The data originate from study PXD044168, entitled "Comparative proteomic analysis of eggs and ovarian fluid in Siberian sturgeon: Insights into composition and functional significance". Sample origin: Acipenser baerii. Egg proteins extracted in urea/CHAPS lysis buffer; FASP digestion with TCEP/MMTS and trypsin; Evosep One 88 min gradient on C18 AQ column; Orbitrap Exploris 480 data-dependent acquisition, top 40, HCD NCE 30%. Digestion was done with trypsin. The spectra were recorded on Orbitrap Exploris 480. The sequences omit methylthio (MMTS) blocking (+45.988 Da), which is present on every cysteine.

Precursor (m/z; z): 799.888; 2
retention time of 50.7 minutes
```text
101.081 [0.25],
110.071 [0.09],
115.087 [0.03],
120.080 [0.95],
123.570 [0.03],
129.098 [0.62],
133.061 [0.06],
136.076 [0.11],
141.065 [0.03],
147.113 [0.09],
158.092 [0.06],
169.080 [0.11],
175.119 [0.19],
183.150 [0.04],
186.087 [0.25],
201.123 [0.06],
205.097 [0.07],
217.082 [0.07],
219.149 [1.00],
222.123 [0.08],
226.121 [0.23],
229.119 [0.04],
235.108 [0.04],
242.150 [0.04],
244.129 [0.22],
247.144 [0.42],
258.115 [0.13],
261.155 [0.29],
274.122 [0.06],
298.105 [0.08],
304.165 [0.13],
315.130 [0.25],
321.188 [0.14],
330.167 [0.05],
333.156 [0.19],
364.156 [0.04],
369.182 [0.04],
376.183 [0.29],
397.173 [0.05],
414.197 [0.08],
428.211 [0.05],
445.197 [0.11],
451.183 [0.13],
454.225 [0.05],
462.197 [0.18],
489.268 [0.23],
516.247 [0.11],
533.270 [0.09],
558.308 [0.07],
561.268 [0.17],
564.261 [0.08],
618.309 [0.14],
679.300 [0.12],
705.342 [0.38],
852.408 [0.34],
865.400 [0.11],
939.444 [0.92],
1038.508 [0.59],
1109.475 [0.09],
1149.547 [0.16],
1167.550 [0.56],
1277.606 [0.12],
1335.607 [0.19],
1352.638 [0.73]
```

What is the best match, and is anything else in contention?
VFGQEVSFSEIDKN
Match confidence: very high

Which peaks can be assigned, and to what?
133.061  y1+
261.155  y2+
376.183  y3+
489.268  y4+
618.309  y5+
705.342  y6+
852.408  y7+
939.444  y8+
1038.508  y9+
1167.550  y10+
1352.638  y12+
247.144  b2+
304.165  b3+
561.268  b5+
244.129  y2-NH3+
1149.547  y10-H2O+
1277.606  y11-H2O+
1335.607  y12-NH3+
219.149  a2+
533.270  a5+
158.092  int GQ-CO
186.087  int GQ
201.123  int EV-CO
205.097  int FG
217.082  int SE
229.119  int EV
235.108  int SF
315.130  int GQE
330.167  int SEI
333.156  int FGQ
414.197  int GQEV
451.183  int SFSE
462.197  int FGQE
120.080  imm(F)

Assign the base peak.
The peak at m/z 219.149 is the ion a2+, which here means the first 2 residues (VF), charge 1+, minus CO.

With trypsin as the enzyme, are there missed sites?
1 missed: after K13.

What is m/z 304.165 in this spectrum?
m/z 304.165: b3+, the first 3 residues (VFG), charge 1+.

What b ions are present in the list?
b2, b3 and b5.